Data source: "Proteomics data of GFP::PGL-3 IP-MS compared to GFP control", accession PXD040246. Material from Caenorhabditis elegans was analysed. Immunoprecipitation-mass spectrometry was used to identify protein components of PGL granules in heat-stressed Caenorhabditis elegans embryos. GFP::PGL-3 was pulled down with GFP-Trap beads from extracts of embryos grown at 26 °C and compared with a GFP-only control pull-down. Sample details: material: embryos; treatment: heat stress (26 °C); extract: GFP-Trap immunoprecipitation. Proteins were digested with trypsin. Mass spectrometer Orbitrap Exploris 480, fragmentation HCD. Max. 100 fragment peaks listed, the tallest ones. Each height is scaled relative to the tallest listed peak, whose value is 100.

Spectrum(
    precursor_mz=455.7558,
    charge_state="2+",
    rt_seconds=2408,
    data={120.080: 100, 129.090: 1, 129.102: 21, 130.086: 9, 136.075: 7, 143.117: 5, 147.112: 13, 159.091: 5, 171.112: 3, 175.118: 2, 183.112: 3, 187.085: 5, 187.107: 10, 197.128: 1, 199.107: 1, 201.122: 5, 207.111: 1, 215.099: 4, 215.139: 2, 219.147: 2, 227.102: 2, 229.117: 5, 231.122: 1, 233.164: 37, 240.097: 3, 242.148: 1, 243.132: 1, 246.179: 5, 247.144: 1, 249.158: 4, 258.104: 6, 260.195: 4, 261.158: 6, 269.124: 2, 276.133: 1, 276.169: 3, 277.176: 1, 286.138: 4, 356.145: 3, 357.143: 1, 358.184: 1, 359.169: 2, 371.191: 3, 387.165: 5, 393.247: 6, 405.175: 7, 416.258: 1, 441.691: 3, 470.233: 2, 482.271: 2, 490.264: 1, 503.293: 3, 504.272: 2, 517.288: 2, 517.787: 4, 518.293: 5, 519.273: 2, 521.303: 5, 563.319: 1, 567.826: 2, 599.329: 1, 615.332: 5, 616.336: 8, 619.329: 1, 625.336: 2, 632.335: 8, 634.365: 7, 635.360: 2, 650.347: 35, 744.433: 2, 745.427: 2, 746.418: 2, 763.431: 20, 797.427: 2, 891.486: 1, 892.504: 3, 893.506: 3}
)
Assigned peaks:
| m/z | ion |
|---|---|
| 120.080 | immonium F |
| 129.102 | y1-H2O |
| 130.086 | y1-NH3 |
| 147.112 | y1 |
| 215.139 | internal-LE-CO |
| 219.147 | internal-FV-CO |
| 233.164 | a2 |
| 243.132 | internal-LE |
| 246.179 | y2 |
| 247.144 | internal-FV |
| 261.158 | b2 |
| 276.133 | internal-QF |
| 371.191 | internal-LEQ |
| 387.165 | internal-EQF-H2O |
| 393.247 | y3 |
| 405.175 | internal-EQF |
| 503.293 | y4-H2O |
| 521.303 | y4 |
| 632.335 | y5-H2O |
| 650.347 | y5 |
| 745.427 | y6-H2O |
| 763.431 | y6 |
Shortlist:
1) FLEQFVK (prob. 99%)
PTMs: none; Formula: C45H67N9O11; Mass error: +1.1 ppm; Intensity explained: 64%; Bonds covered: 6 of 6; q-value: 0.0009; From protein: Peptide-N(4)-(N-acetyl-beta-glucosaminyl)asparagine amidase (png-1, Q9TW67); Taxon: Caenorhabditis elegans; Observed mass: 909.497 Da; Order taken from the database: none